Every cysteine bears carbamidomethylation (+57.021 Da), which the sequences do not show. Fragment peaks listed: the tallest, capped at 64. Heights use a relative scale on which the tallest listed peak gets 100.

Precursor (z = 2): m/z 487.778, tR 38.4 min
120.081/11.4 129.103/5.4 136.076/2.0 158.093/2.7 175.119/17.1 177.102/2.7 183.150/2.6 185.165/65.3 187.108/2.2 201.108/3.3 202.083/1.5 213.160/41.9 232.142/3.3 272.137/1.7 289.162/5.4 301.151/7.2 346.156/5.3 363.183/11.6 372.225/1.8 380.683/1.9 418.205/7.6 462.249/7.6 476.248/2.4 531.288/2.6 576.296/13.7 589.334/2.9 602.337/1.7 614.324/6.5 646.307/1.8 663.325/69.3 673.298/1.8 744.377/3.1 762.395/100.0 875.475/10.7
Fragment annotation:
y1-NH3	158.09
y1	175.12
a2	185.17
internal VS	187.11
internal SN	202.08
b2	213.16
y2	232.14
internal VSN	301.15
y3-NH3	346.16
y3	363.18
y4	462.25
y5	576.30
y6-NH3	646.31
y6	663.33
y7-H2O	744.38
y7	762.40
y8	875.48
Proposed peptide: VLVSNVMGR
Posterior probability: 99%
Formula: C41H75N13O12S; Calculated mass: 973.5379 Da; Explained intensity: 85%; Cleavages seen: 8 of 8; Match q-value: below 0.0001; From protein: TIGR00282 family metallophosphoesterase (BruAb1_1707, Q57BF8); Species: Brucella abortus; Order taken from the database: none

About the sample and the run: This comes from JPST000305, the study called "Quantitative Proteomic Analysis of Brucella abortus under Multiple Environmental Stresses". Species of origin: Brucella abortus. Experimental condition: strain: 104-M; material: cells. Proteins were cut into peptides with trypsin. The spectra were recorded on Q Exactive.